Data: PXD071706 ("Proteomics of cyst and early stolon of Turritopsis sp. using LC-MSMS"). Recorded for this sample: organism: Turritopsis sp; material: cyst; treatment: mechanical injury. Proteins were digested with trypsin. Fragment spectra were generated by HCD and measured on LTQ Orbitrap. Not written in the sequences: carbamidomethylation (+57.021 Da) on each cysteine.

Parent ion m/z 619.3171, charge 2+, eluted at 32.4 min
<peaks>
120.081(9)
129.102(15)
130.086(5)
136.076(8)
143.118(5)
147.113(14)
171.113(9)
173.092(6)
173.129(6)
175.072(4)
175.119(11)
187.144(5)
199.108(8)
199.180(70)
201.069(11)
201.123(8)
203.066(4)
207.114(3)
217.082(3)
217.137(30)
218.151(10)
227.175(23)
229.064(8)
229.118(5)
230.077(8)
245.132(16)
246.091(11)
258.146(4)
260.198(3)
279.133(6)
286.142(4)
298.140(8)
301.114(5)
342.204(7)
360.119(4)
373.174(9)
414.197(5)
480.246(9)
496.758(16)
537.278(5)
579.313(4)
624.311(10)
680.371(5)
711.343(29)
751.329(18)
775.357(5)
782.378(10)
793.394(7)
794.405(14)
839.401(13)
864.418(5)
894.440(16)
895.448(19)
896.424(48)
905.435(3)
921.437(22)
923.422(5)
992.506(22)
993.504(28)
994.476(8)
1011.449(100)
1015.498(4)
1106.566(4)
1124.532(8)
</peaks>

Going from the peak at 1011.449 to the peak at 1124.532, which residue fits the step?
The gap amounts to 113.083; the matching residue is leucine or isoleucine (L/I) at residue mass 113.084.

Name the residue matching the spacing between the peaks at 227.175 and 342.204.
Spacing 115.029 -> aspartate (D), residue mass 115.027.

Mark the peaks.
175.119 y1+, 537.278 y4+, 624.311 y5+, 711.343 y6+, 782.378 y7+, 839.401 y8+, 896.424 y9+, 1011.449 y10+, 1124.532 y11+, 227.175 b2+, 342.204 b3+, 199.180 a2+, 175.072 internal SS, 201.123 internal LD-CO, 229.118 internal LD, 230.077 internal DGG, 286.142 internal LDG, 301.114 internal DGGA, 120.081 Imm-F

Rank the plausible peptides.
  LLDGGASSFNTR, probability 0.99

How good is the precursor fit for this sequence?
With a calculated m/z of 619.3122, the error comes to +7.9 ppm.

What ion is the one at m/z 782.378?
The ion at m/z 782.378 is y7+, corresponding to the last 7 residues (ASSFNTR), charge 1+.

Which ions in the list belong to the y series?
y1, y4, y5, y6, y7, y8, y9, y10 and y11.

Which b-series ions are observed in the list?
b2 and b3.